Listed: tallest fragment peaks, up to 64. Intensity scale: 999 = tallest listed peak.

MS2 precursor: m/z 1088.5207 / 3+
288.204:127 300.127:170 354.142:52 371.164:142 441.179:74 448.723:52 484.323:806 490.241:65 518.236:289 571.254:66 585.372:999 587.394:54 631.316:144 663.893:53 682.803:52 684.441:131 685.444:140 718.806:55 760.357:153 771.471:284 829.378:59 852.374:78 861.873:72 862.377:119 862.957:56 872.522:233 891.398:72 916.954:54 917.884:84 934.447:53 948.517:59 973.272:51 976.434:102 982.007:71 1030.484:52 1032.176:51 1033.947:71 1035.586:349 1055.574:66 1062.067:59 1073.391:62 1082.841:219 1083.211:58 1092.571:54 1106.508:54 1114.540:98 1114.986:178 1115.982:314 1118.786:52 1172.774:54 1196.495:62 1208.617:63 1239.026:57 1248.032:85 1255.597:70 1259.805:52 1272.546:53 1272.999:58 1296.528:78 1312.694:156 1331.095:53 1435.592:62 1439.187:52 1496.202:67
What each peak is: 288.204 -> y2, 484.323 -> y4, 585.372 -> y5, 684.441 -> y6, 771.471 -> y7, 872.522 -> y8, 1035.586 -> y9, 1312.694 -> y11, 300.127 -> b2, 371.164 -> b3, 518.236 -> b4, 631.316 -> b5, 760.357 -> b6, 891.398 -> b7, 1106.508 -> b9, 1435.592 -> b12, 354.142 -> b3-NH3, 490.241 -> a4, 1082.841 -> p-NH3^3, 441.179 -> int. NYY
Sequence: (+57.02)-NQAFIEMNTEEAANTMVNYYTSVTPVLR
Estimated probability: 75%
Measured neutral mass: 3262.540 Da

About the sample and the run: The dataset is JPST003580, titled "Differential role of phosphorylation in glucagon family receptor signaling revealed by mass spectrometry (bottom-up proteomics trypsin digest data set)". Sample organism: Homo sapiens. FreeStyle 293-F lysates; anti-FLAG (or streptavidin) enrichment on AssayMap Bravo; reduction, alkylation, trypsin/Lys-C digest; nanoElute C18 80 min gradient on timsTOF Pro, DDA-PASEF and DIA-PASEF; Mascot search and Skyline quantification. Conditions of this sample: strain: FreeStyle 293-F; material: cells; treatment: biotinylated GCGR antagonist; dose: 1 µM; time: 10 min. Protease for the digest: trypsin.